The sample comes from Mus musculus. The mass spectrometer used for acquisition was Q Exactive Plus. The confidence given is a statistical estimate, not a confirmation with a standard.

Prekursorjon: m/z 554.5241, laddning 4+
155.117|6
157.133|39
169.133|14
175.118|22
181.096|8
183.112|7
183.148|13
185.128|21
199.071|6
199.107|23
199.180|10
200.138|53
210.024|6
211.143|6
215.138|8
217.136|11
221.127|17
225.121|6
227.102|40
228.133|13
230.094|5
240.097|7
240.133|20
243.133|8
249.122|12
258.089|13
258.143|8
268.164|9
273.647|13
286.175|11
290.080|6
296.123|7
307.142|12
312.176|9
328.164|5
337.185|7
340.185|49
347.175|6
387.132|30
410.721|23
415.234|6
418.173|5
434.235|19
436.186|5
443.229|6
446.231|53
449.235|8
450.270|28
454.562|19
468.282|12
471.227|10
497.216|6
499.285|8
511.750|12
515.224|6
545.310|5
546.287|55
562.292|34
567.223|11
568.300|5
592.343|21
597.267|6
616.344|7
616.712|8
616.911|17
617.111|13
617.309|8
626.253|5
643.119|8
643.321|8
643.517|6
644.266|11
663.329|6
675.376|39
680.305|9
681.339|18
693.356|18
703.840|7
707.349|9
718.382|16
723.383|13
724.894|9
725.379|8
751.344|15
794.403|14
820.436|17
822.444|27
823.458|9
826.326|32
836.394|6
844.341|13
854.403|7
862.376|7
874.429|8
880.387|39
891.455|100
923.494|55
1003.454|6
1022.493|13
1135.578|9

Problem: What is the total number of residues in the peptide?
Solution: Peptide length = 18 residues.

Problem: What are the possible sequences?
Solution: EKPLPC(+57.02)EPELMPTFPHHR 0.99

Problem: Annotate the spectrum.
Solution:
m/z 175.118: y1
m/z 312.176: y2
m/z 449.235: y3
m/z 225.121: y3 2+
m/z 546.287: y4
m/z 273.647: y4 2+
m/z 693.356: y5
m/z 794.403: y6
m/z 891.455: y7
m/z 446.231: y7 2+
m/z 1022.493: y8
m/z 511.750: y8 2+
m/z 1135.578: y9
m/z 681.339: y11 2+
m/z 454.562: y11 3+
m/z 258.143: b2
m/z 468.282: b4
m/z 854.403: b7
m/z 240.133: b2-H2O
m/z 337.185: b3-H2O
m/z 450.270: b4-H2O
m/z 707.349: b6-H2O
m/z 836.394: b7-H2O
m/z 340.185: internal PEL
m/z 387.132: internal PC(+57.02)E
m/z 443.229: internal LMPT
m/z 471.227: internal PELM
m/z 597.267: internal PLPC(+57.02)E

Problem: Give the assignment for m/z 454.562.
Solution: The ion y11 3+ accounts for m/z 454.562: the last 11 residues (PELMPTFPHHR), charge 3+.

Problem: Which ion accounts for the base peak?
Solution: m/z 891.455 = y7; the last 7 residues (PTFPHHR), charge 1+.

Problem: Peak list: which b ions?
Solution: b2, b4 and b7.